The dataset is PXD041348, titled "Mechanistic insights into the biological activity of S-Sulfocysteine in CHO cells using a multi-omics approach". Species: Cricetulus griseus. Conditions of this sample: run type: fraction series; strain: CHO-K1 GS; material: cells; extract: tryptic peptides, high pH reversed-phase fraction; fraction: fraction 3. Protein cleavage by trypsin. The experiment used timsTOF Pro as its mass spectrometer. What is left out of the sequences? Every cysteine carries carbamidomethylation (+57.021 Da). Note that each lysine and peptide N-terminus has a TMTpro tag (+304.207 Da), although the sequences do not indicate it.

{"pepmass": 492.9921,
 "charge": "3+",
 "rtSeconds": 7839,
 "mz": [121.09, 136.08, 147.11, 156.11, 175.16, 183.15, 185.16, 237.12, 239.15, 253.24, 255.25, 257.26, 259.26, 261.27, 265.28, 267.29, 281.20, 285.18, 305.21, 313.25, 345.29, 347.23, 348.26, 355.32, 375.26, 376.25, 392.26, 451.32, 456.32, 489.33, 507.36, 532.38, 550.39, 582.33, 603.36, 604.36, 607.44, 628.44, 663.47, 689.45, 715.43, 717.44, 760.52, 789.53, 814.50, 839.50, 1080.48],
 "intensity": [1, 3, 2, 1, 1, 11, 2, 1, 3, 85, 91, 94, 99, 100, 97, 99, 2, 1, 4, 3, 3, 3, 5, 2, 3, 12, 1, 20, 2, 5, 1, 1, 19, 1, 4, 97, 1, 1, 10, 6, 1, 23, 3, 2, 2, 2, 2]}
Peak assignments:
mz,ion
451.32,y1
550.39,y2
663.47,y3
760.52,y4
376.25,b1
489.33,b2
604.36,b3
717.44,b4
814.50,b5
348.26,a1
689.45,a4
305.21,whole tag
Candidate peptides:
- ALDIPLVK (secure)
Mods: only the fixed ones
Chemical formula: C57[13C]14H123N11[15N]4O17
Monoisotopic mass: 1475.9572 Da
Mass error: -1.9 ppm
Share of listed intensity explained: 22%
Bond coverage: 7 of 7
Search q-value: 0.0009
Observed mass: 1475.954 Da
Residues the ladder does not order: none